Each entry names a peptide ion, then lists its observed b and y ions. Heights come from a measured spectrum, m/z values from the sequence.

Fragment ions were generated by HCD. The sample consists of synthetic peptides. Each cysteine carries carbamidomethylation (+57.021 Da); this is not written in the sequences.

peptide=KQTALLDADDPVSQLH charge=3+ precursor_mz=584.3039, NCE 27
156.077 [32] y1
257.161 [3] b2
269.161 [9] y2
328.211 [3] b6(2+)
340.690 [100] y6(2+)
358.208 [4] b3
385.724 [8] b7(2+)
397.219 [4] y3
398.203 [12] y7(2+)
421.243 [4] b8(2+)
429.246 [11] b4
455.717 [2] y8(2+)
478.756 [2] b9(2+)
484.251 [47] y4
491.235 [2] y9(2+)
536.269 [3] b10(2+)
542.330 [46] b5
583.320 [25] y5
655.414 [32] b6
680.373 [75] y6
770.441 [41] b7
795.400 [18] y7
841.478 [9] b8
910.427 [14] y8
956.505 [11] b9
981.464 [4] y9
1071.532 [29] b10
1096.491 [4] y10

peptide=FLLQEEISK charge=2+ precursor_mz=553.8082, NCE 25
147.113 [3] y1
234.145 [9] y2
261.160 [75] b2
347.229 [4] y3
367.190 [1] y6(2+)
374.244 [9] b3
423.732 [28] y7(2+)
476.271 [5] y4
480.274 [6] y8(2+)
502.302 [3] b4
605.314 [18] y5
631.345 [1] b5
733.373 [36] y6
760.388 [2] b6
846.457 [100] y7
873.472 [1] b7
959.541 [9] y8

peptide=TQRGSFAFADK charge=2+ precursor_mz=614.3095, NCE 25
147.113 [84] y1
230.114 [10] b2
262.140 [100] y2
333.177 [60] y3
339.172 [1] b6(2+)
374.690 [7] b7(2+)
386.215 [13] b3
443.236 [2] b4
448.225 [13] b8(2+)
480.245 [30] y4
483.743 [9] b9(2+)
499.756 [4] y9(2+)
530.268 [5] b5
541.257 [14] b10(2+)
551.282 [9] y5
563.786 [6] y10(2+)
677.337 [15] b6
698.351 [4] y6
748.374 [54] b7
785.383 [1] y7
842.404 [14] y8
895.442 [52] b8
966.479 [62] b9
998.505 [2] y9
1081.506 [84] b10

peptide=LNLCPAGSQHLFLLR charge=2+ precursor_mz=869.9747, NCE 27
175.119 [6] y1
228.134 [41] b2
288.203 [7] y2
341.218 [31] b3
401.287 [7] y3
501.249 [13] b4
548.355 [9] y4
619.854 [39] y11(2+)
661.440 [11] y5
699.869 [34] y12(2+)
798.498 [10] y6
813.433 [6] y14(2+)
926.557 [8] y7
1070.611 [17] y9
1238.700 [100] y11
1398.731 [10] y12

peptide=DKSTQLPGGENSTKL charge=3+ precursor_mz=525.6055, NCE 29
132.102 [5] y1
244.129 [3] b2
260.197 [5] y2
280.637 [8] b5(2+)
331.161 [1] b3
337.179 [1] b6(2+)
361.245 [2] y3
385.706 [1] b7(2+)
432.209 [2] b4
442.727 [5] b9(2+)
448.277 [3] y4
451.733 [100] y9(2+)
508.275 [5] y10(2+)
560.267 [40] b5
562.320 [7] y5
673.352 [26] b6
691.362 [2] y6
748.384 [6] y7
805.405 [23] y8
884.447 [3] b9
902.458 [59] y9
1015.542 [1] y10

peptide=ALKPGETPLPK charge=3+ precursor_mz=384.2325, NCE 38
147.113 [23] y1
185.128 [11] b2
227.655 [7] y4(2+)
244.166 [100] y2
349.198 [2] b7(2+)
357.250 [8] y3
419.737 [4] y8(2+)
454.302 [14] y4
555.350 [3] y5
596.340 [6] b6
697.388 [2] b7
741.414 [4] y7
794.441 [2] b8
838.467 [11] y8

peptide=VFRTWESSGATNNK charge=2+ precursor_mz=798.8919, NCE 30
147.113 [48] y1
261.156 [62] y2
375.199 [52] y3
403.245 [14] b3
476.246 [47] y4
604.305 [8] y6
611.796 [11] b11(2+)
690.372 [9] b5
691.337 [13] y7
725.839 [10] b13(2+)
749.358 [9] y13(2+)
778.369 [48] y8
819.415 [100] b6
906.447 [32] b7
907.412 [13] y9
993.479 [47] b8
1050.500 [38] b9
1121.537 [90] b10
1194.539 [38] y11
1222.585 [52] b11
1336.628 [74] b12
1450.671 [37] b13

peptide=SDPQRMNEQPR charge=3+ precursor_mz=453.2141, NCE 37
136.589 [1] y2(2+)
175.119 [10] y1
203.066 [14] b2
272.172 [20] y2
400.230 [12] y3
465.732 [13] y7(2+)
529.273 [7] y4
529.762 [51] y8(2+)
578.288 [100] y9(2+)
635.802 [1] y10(2+)
643.316 [8] y5
774.356 [12] y6

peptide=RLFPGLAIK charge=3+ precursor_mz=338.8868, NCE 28
147.113 [51] y1
260.197 [18] y2
270.192 [46] b2
299.700 [12] y6(2+)
331.234 [27] y3
417.261 [100] b3
444.318 [12] y4
501.340 [35] y5
571.335 [41] b5
598.392 [14] y6

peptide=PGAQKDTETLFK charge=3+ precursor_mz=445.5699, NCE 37
147.113 [100] y1
155.081 [32] b2
204.136 [12] y3(2+)
226.119 [36] b3
294.181 [58] y2
349.677 [10] b7(2+)
354.177 [22] b4
407.265 [14] y3
464.722 [8] b9(2+)
508.313 [16] y4
597.299 [12] b6
637.356 [13] y5
928.437 [9] b9
981.525 [11] y8

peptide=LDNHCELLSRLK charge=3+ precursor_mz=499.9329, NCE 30
147.113 [10] y1
229.118 [11] b2
252.169 [1] y4(2+)
260.197 [2] y2
308.711 [10] y5(2+)
365.253 [9] y6(2+)
385.150 [14] b6(2+)
416.298 [4] y3
441.692 [5] b7(2+)
503.330 [83] y4
509.789 [5] y8(2+)
578.319 [26] y9(2+)
616.414 [79] y5
619.801 [11] b10(2+)
635.340 [37] y10(2+)
640.251 [2] b5
676.343 [5] b11(2+)
692.854 [100] y11(2+)
729.498 [18] y6
769.293 [45] b6
858.541 [9] y7
882.377 [27] b7
1018.571 [16] y8